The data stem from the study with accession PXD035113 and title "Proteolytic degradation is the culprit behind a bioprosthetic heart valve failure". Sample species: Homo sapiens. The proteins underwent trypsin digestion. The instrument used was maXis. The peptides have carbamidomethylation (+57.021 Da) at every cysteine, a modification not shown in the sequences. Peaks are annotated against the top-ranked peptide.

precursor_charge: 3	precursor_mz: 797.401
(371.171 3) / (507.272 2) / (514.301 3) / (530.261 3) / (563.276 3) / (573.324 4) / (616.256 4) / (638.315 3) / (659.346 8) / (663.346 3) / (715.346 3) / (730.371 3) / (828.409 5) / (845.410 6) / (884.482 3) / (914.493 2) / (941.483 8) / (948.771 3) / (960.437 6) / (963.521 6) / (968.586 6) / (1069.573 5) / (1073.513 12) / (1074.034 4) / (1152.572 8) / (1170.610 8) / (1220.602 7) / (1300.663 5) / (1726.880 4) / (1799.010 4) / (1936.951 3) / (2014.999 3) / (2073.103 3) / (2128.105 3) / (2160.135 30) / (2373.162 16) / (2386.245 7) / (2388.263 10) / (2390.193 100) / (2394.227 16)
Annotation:
mz,ion
616.26,b5
659.35,y6
730.37,y7
828.41,b7
845.41,y8
941.48,b8
960.44,y9
1069.57,b9
1073.51,y10
1074.03,y19(2+)
1152.57,b10-H2O
1170.61,b10
1220.60,y11
1300.66,b11-NH3
2015.00,y18-NH3
2390.19,precursor
Proposed peptide: DKDQEVLLQTFLDDASPGDKR
Est. probability: 99%
PTMs: none; Cleavages seen: 11 of 20; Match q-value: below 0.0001; From protein: Apolipoprotein B-100 (APOB, P04114); Residues: 538-558; Stretches of unproven order: D1-K2, D3-E5, V6-L7, S16-R21